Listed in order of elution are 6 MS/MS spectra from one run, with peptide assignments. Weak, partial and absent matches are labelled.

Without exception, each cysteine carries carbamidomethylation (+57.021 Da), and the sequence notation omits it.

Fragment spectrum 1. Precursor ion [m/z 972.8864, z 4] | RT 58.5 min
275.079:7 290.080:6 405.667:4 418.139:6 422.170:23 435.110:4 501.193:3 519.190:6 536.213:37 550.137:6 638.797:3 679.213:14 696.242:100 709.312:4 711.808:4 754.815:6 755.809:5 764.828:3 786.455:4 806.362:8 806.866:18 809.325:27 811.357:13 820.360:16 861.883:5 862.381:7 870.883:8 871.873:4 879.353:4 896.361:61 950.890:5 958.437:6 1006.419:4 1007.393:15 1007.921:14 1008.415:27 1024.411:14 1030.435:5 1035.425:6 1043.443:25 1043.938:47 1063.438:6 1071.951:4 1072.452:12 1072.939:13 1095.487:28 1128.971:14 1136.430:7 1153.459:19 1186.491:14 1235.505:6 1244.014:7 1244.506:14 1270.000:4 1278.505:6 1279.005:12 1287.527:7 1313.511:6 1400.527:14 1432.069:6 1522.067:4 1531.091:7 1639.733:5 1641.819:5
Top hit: YSYSVSDRHPSCSITCNAGNN[+0.9840]DSCEQSICNCDK picked at isotope +2 0.75; else YSYSVSDRHPSCSITCNAGN[+0.9840]NDSCEQSICNCDK picked at isotope +2 0.10
Protein: Phospholipase A2-like central domain-containing protein (NEMVEDRAFT_v1g29089, A7RYD8)
Peaks accounted for for the leading candidate: internal-CN = 275.079, internal-CE = 290.080, internal-CEQ = 418.139, y3 = 422.170, internal-CNC = 435.110, b4 = 501.193, y4-NH3 = 519.190, y4 = 536.213, internal-CNCD = 550.137, y5-NH3 = 679.213, y5 = 696.242, b13-H2O^2 = 754.815, y6 = 809.325, b14-H2O^2 = 811.357, b14^2 = 820.360, b15-H2O^2 = 861.883, b15-NH3^2 = 862.381, b15^2 = 870.883, y7 = 896.361, b16^2 = 950.890, b8 = 958.437, y8-H2O = 1006.419, y8-NH3 = 1007.393, b17^2 = 1007.921, b17^2 iso1 = 1008.415, y8 = 1024.411, b18^2 = 1043.443, b18^2 iso1 = 1043.938, b19-NH3^2 = 1063.438, b19^2 = 1071.951, b19^2 iso1 = 1072.452, b9 = 1095.487, b20^2 = 1128.971, y9-NH3 = 1136.430, y9 = 1153.459, b21^2 = 1186.491, b22-NH3^2 = 1235.505, b22^2 = 1244.014, b22^2 iso1 = 1244.506, b23-H2O^2 = 1278.505, b23-NH3^2 = 1279.005, b23^2 = 1287.527, y10 = 1313.511, y11 = 1400.527, b25^2 = 1432.069, b27-NH3^2 = 1531.091, b14 = 1639.733

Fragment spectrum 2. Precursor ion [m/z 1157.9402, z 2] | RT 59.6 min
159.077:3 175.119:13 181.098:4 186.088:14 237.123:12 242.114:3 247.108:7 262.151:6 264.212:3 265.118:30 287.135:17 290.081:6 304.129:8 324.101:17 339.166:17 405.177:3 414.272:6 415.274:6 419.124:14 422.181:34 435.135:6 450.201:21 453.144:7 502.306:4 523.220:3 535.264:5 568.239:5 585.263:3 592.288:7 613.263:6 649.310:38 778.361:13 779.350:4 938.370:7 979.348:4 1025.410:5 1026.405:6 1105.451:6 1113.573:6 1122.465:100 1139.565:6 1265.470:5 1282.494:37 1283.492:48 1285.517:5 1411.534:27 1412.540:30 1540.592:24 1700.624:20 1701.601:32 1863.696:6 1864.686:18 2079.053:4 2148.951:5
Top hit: YTGQYCEECPSCEGGICSR picked at isotope +2 0.99
Elemental formula: C91H137N27O36S4
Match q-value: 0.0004
Protein: Integrin beta (NEMVEDRAFT_v1g91193, A7RRW0)
Peaks accounted for: internal-TG = 159.077, y1 = 175.119, internal-GQ = 186.088, a2 = 237.123, b2-H2O = 247.108, y2 = 262.151, b2 = 265.118, internal-TGQ = 287.135, internal-CE = 290.081, b3-H2O = 304.129, internal-YC = 324.101, internal-CEE = 419.124, y3 = 422.181, internal-YCE-H2O = 435.135, b4 = 450.201, internal-YCE = 453.144, y4 = 535.264, a5 = 585.263, y5 = 592.288, b5 = 613.263, y6 = 649.310, y7 = 778.361, y8 = 938.370, y9 = 1025.410, y9 iso1 = 1026.405, y10-NH3 = 1105.451, y10 = 1122.465, y11-NH3 = 1265.470, y11 = 1282.494, y11 iso1 = 1283.492, y12 = 1411.534, y12 iso1 = 1412.540, y13 = 1540.592, y14 = 1700.624, y15 = 1863.696, y15 iso1 = 1864.686

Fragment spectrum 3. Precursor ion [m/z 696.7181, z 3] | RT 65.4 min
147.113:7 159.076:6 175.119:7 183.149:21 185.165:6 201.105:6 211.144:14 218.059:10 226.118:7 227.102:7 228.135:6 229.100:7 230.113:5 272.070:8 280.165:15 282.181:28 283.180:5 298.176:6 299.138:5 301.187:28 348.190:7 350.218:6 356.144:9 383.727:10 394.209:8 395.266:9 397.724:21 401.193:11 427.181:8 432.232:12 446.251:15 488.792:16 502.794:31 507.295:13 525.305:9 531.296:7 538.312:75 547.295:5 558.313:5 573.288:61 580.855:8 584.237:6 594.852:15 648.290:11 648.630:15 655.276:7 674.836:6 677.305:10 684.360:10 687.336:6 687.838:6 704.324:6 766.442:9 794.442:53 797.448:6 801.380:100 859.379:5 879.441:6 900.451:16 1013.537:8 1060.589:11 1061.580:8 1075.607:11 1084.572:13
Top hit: VLHHAHVPIAIVPMPEEAK 0.99
Elemental formula: C96H154N26O24S
Precursor mass error: -1.2 ppm
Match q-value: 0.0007
Protein: UspA domain-containing protein (NEMVEDRAFT_v1g242155, A7S1B4)
Cleavage: one end was not made by the enzyme
Peaks accounted for: y1 = 147.113, internal-PI-CO = 183.149, a2 = 185.165, internal-PM-CO = 201.105, internal-PI = 211.144, internal-PE = 227.102, internal-PM = 229.100, internal-PIA = 282.181, b6^2 = 348.190, b3 = 350.218, internal-PEE = 356.144, internal-PIAI = 395.266, b7^2 = 397.724, y7^2 = 401.193, internal-PEEA = 427.181, b8^2 = 446.251, b9^2 = 502.794, b10^2 = 538.312, b5 = 558.313, y5 = 573.288, internal-PMPEE = 584.237, b11^2 = 594.852, internal-PMPEEA = 655.276, y6 = 704.324, a7 = 766.442, b7 = 794.442, y7 = 801.380, y8 = 900.451, y9 = 1013.537, b10 = 1075.607, y10 = 1084.572

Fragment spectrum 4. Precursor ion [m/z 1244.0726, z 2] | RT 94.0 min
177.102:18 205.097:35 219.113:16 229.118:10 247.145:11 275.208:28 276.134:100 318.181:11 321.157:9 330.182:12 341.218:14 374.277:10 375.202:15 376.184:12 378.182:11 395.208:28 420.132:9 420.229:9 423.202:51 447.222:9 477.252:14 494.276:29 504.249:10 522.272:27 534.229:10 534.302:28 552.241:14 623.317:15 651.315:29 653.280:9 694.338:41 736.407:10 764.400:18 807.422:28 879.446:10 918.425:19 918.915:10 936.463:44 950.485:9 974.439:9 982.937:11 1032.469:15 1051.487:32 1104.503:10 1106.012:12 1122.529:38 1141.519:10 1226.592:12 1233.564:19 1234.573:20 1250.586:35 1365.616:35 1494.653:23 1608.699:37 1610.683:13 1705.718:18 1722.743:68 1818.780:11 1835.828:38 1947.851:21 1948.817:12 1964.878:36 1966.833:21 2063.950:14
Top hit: GFAFVELNNEDQADELCCVKK picked at isotope +1 0.99
Elemental formula: C106H164N28O37S2
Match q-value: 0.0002
Protein: RRM domain-containing protein (NEMVEDRAFT_v1g119483, A7SIF0)
Peaks accounted for: a2 = 177.102, b2 = 205.097, internal-FA = 219.113, internal-VE = 229.118, internal-FV = 247.145, y2 = 275.208, b3 = 276.134, internal-AFV = 318.181, y3 = 374.277, internal-FVE = 376.184, a4 = 395.208, b4 = 423.202, internal-AFVE = 447.222, a5 = 494.276, b5 = 522.272, y4 = 534.302, a6 = 623.317, b6 = 651.315, y5 = 694.338, a7 = 736.407, b7 = 764.400, y6 = 807.422, y15^2 = 918.425, y7 = 936.463, y16^2 = 982.937, y17^2 = 1032.469, y8 = 1051.487, b10-NH3 = 1104.503, y18^2 = 1106.012, y9 = 1122.529, y19^2 = 1141.519, y10-NH3 = 1233.564, prec-H2O^2 = 1234.573, y10 = 1250.586, y11 = 1365.616, y12 = 1494.653, y13 = 1608.699, y14-NH3 = 1705.718, y14 = 1722.743, y15 = 1835.828, y16-NH3 = 1947.851, y16 = 1964.878, y17 = 2063.950

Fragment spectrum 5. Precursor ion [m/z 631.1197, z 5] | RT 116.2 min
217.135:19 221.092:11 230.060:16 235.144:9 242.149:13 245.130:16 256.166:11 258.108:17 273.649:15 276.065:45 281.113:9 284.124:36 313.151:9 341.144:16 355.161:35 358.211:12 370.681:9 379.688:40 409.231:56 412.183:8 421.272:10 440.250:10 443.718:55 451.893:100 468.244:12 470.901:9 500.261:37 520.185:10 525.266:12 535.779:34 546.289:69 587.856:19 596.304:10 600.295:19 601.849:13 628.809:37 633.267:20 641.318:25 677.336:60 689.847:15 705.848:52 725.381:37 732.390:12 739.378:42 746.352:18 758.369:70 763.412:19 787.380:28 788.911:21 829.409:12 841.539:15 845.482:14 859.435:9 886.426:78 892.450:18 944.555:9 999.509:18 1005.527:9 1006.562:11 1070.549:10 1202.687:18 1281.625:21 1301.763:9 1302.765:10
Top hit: CDPFLLLDHLGPVVYGPGEAIGAPDHPHR picked at isotope +2 0.99
Elemental formula: C143H213N39O40S
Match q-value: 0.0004
Protein: Pirin (NEMVEDRAFT_v1g171009, A7SIR9)
Peaks accounted for: internal-PF-CO = 217.135, internal-YG = 221.092, internal-AIG = 242.149, internal-PF = 245.130, internal-GEA = 258.108, y4^2 = 273.649, b2 = 276.065, internal-PGE = 284.124, internal-GPGE = 341.144, internal-PGEA = 355.161, internal-PFL = 358.211, y6-H2O^2 = 370.681, y6^2 = 379.688, y3 = 409.231, y8^2 = 443.718, y13^3 = 451.893, internal-PGEAI = 468.244, y14^3 = 470.901, y9^2 = 500.261, b4 = 520.185, internal-PGEAIG = 525.266, y10^2 = 535.779, y4 = 546.289, y11^2 = 600.295, y12^2 = 628.809, b5 = 633.267, b11^2 = 641.318, y13^2 = 677.336, b12^2 = 689.847, y14^2 = 705.848, b13^2 = 739.378, b6 = 746.352, y6 = 758.369, y15^2 = 787.380, b14^2 = 788.911, y7 = 829.409, b7 = 859.435, y8 = 886.426, y9 = 999.509, y10 = 1070.549, b11 = 1281.625

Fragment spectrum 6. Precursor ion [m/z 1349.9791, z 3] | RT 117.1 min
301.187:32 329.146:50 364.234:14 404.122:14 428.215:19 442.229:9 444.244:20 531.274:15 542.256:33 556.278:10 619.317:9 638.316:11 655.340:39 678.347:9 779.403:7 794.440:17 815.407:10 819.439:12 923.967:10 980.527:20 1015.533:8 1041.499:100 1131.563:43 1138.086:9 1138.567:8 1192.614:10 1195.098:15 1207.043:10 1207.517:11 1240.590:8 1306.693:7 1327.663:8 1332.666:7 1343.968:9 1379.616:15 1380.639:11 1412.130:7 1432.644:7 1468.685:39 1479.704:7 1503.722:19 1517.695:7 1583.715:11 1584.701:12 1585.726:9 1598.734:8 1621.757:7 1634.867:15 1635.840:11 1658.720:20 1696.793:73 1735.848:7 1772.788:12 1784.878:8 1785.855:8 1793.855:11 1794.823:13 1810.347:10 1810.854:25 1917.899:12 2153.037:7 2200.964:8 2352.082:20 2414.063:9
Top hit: NVDVNIPVYVLHRDPDLWENPEEFDPEHFSPEAK picked at isotope +1 0.90
Elemental formula: C184H264N46O58
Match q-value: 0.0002
Protein: Cytochrome P450 (NEMVEDRAFT_v1g176140, A7T162)
Peaks accounted for: b3 = 329.146, b4 = 428.215, internal-DVNI = 442.229, y4 = 444.244, y5 = 531.274, b5 = 542.256, b6-NH3 = 638.316, b6 = 655.340, y6 = 678.347, y7 = 815.407, b16^2 = 923.967, b17^2 = 980.527, y9 = 1041.499, b19^2 = 1138.086, b20^2 = 1195.098, y20^2 = 1207.043, prec-NH3^3 = 1343.968, y12 = 1432.644, b25^2 = 1503.722, y26^2 = 1598.734, b14 = 1634.867, y14 = 1658.720, y28^2 = 1696.793, y15 = 1772.788, b30-NH3^2 = 1793.855, y30^2 = 1810.347, y30^2 iso1 = 1810.854, y18 = 2200.964

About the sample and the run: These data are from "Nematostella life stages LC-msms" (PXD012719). The origin of the sample is Nematostella vectensis. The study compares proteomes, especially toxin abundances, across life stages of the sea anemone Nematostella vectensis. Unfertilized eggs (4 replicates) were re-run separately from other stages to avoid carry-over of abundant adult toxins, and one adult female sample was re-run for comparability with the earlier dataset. Digestion: trypsin. The mass spectrometer used was Q Exactive, with HCD as the fragmentation method.